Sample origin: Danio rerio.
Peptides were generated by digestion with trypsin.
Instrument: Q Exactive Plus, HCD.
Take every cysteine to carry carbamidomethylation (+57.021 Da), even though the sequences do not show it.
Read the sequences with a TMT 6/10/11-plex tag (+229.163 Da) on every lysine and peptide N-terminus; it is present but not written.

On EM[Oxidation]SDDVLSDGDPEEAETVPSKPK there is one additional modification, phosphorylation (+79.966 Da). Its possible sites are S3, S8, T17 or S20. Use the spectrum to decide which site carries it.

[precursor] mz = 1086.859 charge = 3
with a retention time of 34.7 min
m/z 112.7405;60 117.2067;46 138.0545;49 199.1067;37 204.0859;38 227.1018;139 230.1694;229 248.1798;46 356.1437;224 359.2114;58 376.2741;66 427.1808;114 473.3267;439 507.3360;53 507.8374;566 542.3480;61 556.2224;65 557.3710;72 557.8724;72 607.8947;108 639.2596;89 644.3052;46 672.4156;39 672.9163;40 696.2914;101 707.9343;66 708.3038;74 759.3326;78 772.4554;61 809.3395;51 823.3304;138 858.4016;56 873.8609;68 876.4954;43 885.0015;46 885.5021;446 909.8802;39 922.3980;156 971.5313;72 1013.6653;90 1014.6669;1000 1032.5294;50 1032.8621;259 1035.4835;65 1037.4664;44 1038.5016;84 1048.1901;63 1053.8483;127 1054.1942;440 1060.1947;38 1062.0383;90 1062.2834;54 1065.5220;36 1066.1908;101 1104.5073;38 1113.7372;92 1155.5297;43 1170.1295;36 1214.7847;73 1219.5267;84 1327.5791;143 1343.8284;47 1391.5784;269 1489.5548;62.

For b4 at 708.3038, b5 at 823.3304 and b6 at 922.3980, S8 gives a match and placement on S3 gives none. With the modification on S8 there is a fit to y7^2 at 607.8947, y12^2 at 885.5021 and y7 at 1214.7847; with it on T17 there is not. The modification must be on S8, not on S20, to fit y5^2 at 507.8374, y12^2 at 885.5021 and y5 at 1014.6669. Site assignment: S8 (EM[Oxidation]SDDVLS[Phospho]DGDPEEAETVPSKPK).

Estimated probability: 0.99
Matched peaks:
- PE-CO internal, 199.1067
- PE internal, 227.1018
- intact tag, 230.1694
- PEE internal, 356.1437
- b1, 359.2114
- y1, 376.2741
- PEEA internal, 427.1808
- y2, 473.3267
- y5^2, 507.8374
- PSK internal, 542.3480
- PEEAE internal, 556.2224
- y6^2, 557.3710
- y6^2 isotope, 557.8724
- y7^2, 607.8947
- b4-CH4SO, 644.3052
- y8^2, 672.4156
- y8^2 isotope, 672.9163
- y9^2, 707.9343
- b4, 708.3038
- b5-CH4SO, 759.3326
- y10^2, 772.4554
- b5, 823.3304
- b6-CH4SO, 858.4016
- y12-H2O^2, 876.4954
- y12^2, 885.5021
- b6, 922.3980
- y14^2, 971.5313
- y5, 1014.6669
- b7, 1035.4835
- precursor-H3PO4^3, 1054.1942
- precursor-CH4SO^3, 1065.5220
- b8-H3PO4, 1104.5073
- y6, 1113.7372
- y7, 1214.7847
- b9-H3PO4, 1219.5267
- y8, 1343.8284
- b11-H3PO4, 1391.5784
- b11, 1489.5548